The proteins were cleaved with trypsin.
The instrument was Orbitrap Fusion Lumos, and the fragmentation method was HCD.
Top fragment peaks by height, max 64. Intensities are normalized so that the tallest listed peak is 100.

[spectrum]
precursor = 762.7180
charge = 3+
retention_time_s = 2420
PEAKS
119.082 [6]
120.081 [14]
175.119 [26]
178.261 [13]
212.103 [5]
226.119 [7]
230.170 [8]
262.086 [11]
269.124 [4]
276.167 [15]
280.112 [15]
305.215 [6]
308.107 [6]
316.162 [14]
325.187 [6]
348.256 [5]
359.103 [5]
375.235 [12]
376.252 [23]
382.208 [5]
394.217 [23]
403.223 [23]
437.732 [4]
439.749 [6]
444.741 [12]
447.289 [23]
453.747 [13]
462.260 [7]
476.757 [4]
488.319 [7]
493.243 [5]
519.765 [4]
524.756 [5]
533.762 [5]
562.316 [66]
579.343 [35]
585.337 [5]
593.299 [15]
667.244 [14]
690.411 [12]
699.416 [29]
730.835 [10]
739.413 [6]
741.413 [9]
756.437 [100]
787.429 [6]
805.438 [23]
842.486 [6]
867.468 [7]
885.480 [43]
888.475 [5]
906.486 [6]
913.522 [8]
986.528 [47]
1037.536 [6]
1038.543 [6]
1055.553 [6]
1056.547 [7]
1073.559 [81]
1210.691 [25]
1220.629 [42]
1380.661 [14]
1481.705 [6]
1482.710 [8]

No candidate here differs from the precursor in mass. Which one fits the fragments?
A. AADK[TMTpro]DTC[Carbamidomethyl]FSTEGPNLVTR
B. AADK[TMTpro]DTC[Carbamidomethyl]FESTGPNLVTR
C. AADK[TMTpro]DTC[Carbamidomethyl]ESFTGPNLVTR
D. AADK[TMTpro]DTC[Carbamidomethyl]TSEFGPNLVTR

A
Count the b and y ions that match: 18 for A, 16 for B, 15 for C and 15 for D.

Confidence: 99%
Matched peaks:
y1	175.119
y2	276.167
y3	375.235
y4	488.319
y6	699.416
y7	756.437
y8	885.480
y9	986.528
y10	1073.559
y11	1220.629
y12	1380.661
y13	1481.705
b4	690.411
b5	805.438
b5^2	403.223
b6	906.486
b6^2	453.747
b7^2	533.762
y5-NH3	585.337
y7-NH3	739.413
y8-H2O	867.468
y10-H2O	1055.553
b5-H2O	787.429
b5-H2O^2	394.217
b6-H2O	888.475
b6-H2O^2	444.741
b7-H2O^2	524.756
int. PN	212.103
int. TC[Carbamidomethyl]	262.086
int. GPN	269.124
int. C[Carbamidomethyl]F-CO	280.112
int. C[Carbamidomethyl]F	308.107
int. PNL	325.187
int. GPNL	382.208
immonium F	120.081
tag ion	305.215
y10-H2O iso1	1056.547
y13 iso1	1482.710